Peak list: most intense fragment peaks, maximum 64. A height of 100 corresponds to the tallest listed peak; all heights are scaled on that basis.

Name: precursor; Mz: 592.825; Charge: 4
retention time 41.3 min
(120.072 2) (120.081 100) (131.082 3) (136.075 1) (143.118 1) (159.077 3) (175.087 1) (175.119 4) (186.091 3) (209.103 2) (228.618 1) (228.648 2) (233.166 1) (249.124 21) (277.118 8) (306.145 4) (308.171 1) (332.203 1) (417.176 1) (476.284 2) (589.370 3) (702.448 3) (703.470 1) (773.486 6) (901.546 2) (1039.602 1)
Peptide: FESAFLAHVLSQHQALLSTIR, probability 90%
PTMs: none; Chemical formula: C108H170N30O30; Bonds covered: 7 of 20; Stretches of unproven order: F1-E2, S3-H13, S18-I20
Peak assignments: [(120.081, "Imm-F"), (131.082, "int SA-CO"), (159.077, "int SA"), (175.119, "y_1"), (209.103, "int AH"), (249.124, "a_2"), (277.118, "b_2"), (306.145, "int SAF"), (308.171, "int AHV"), (417.176, "b_4-H2O"), (476.284, "y_4"), (589.370, "y_5"), (702.448, "y_6"), (773.486, "y_7"), (901.546, "y_8")]

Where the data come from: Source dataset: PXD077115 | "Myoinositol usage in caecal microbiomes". organism=Gallus gallus. Conditions of this sample: material: enrichment culture cell pellet from caecal digesta; treatment: 13C-labelled myo-inositol, 1 mM; dose: 1 mM; time: 8 hour incubation; medium: anaerobic minimal medium, 39 °C. The digesting enzyme was trypsin. These are HCD spectra acquired on Q Exactive HF.